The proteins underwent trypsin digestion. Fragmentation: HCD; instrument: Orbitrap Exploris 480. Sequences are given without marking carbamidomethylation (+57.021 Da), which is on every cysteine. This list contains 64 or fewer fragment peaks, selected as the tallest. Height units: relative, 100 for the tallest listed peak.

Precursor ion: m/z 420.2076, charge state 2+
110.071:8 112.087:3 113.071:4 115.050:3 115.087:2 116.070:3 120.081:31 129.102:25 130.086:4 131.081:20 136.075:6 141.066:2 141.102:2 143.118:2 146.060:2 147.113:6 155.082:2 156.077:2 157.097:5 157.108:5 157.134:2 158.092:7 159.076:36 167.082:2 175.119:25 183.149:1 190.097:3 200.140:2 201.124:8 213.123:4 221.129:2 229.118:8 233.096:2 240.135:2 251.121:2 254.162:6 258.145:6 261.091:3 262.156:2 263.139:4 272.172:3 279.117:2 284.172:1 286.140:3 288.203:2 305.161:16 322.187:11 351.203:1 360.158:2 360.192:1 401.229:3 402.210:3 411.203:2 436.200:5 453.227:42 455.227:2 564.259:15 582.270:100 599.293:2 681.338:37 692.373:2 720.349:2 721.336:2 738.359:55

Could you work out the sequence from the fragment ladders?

The neutral mass of the precursor (m/z 420.2076, 2+) is 838.401 Da.

With water plus a proton (19.018) as the starting point, the y ladder from the C-terminus reads:
y1 175.119: +156.101 = R
y2 322.187: +147.068 = F
y3 453.227: +131.040 = M
y4 582.270: +129.043 = E
y5 681.338: +99.068 = V
y6 738.359: +57.021 = G
Final y -> MH+: 101.05 = T

The b ladder begins at 1.007 (a proton) and is read from the N-terminus:
b2 159.076: +158.069 = a gap that may be A + S, or G + T (this step gives no order)
b3 258.145: +99.069 = V

Assigned peptide TGVEMFR, theoretical mass 838.401 Da.

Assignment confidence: firm
Fragment assignments: 112.087 is R-NH3 immonium; 120.081 is F immonium; 129.102 is internal GV-CO; 131.081 is a_2; 141.066 is b_2-H2O; 157.097 is internal GV; 157.108 is y_1-H2O; 158.092 is y_1-NH3; 159.076 is b_2; 175.119 is y_1; 201.124 is internal VE-CO; 229.118 is internal VE; 233.096 is internal EM-CO; 240.135 is b_3-H2O; 251.121 is internal MF-CO; 258.145 is b_3; 261.091 is internal EM; 279.117 is internal MF; 286.140 is internal GVE; 305.161 is y_2-NH3; 322.187 is y_2; 360.158 is internal VEM; 411.203 is prec-H2O++; 436.200 is y_3-NH3; 453.227 is y_3; 564.259 is y_4-H2O; 582.270 is y_4; 681.338 is y_5; 720.349 is y_6-H2O; 721.336 is y_6-NH3; 738.359 is y_6